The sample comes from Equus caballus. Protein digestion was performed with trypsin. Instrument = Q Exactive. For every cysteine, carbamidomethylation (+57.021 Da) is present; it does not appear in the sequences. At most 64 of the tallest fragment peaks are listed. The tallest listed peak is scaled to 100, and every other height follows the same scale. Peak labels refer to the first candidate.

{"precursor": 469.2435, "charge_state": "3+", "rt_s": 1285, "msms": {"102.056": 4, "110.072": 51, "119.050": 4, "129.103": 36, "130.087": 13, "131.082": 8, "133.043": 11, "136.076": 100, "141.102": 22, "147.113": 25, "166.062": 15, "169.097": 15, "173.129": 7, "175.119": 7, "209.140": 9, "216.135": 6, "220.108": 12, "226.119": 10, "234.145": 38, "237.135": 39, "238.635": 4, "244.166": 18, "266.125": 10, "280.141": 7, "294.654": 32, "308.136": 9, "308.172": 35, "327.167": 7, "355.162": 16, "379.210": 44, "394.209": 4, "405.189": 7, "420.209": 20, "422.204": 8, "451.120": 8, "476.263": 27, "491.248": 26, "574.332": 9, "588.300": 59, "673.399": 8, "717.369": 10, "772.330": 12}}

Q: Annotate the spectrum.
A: 147.113 [y1], 234.145 [y2], 420.209 [y4], 491.248 [y5], 588.300 [y6], 294.654 [y6^2+], 237.135 [b2], 308.172 [b3], 379.210 [b4], 476.263 [b5], 238.635 [b5^2+], 717.369 [b8], 129.103 [y1-H2O], 130.087 [y1-NH3], 216.135 [y2-H2O], 209.140 [a2], 141.102 [int. AP-CO], 169.097 [int. AP], 226.119 [int. PAG], 280.141 [int. HAA], 327.167 [int. GTPA], 355.162 [int. PAGE], 102.056 [immonium E], 110.072 [immonium H]

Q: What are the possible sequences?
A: VHAAPPSGTPAGESK (confidence 99%)

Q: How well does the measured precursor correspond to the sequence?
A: Theoretical m/z = 469.2405, thus error = +6.3 ppm.

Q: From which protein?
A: 14 kDa phosphohistidine phosphatase (MAMDC4, F6S9L8), residues 27 to 41.